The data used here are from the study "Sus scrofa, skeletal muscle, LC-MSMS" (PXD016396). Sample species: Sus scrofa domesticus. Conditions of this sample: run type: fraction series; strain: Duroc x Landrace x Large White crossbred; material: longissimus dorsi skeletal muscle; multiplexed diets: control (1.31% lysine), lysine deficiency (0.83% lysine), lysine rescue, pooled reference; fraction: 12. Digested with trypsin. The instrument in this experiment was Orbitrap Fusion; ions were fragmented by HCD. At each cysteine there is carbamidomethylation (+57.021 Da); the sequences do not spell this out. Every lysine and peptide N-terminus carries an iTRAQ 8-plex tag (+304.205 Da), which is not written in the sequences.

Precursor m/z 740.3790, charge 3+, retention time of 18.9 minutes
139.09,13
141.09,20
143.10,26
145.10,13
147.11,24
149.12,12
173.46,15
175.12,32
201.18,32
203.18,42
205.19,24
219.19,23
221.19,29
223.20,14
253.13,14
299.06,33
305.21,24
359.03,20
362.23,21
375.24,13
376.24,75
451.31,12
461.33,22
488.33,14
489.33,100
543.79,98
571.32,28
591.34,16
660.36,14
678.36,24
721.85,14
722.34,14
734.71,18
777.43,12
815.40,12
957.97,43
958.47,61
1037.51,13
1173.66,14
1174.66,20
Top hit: GTQSVSGPDGSSQRPTPTR [good]
Modifications: only the fixed ones; Calculated mass: 2218.1245 Da; Precursor mass error: -4.2 ppm; Cleavages seen: 7 of 18; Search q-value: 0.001; Measured neutral mass: 2218.115 Da
Fragment ions:
139.09,13 ?
141.09,20 ?
143.10,26 ?
145.10,13 ?
147.11,24 ?
149.12,12 ?
173.46,15 ?
175.12,32 y1
201.18,32 ?
203.18,42 ?
205.19,24 ?
219.19,23 ?
221.19,29 ?
223.20,14 ?
253.13,14 ?
299.06,33 ?
305.21,24 ?
359.03,20 ?
362.23,21 b1
375.24,13 ?
376.24,75 ?
451.31,12 ?
461.33,22 ?
488.33,14 ?
489.33,100 ?
543.79,98 y10++
571.32,28 y5
591.34,16 b3
660.36,14 b4-H2O
678.36,24 b4
721.85,14 y14++
722.34,14 ?
734.71,18 precursor-NH3+++
777.43,12 b5
815.40,12 ?
957.97,43 ?
958.47,61 ?
1037.51,13 ?
1173.66,14 ?
1174.66,20 ?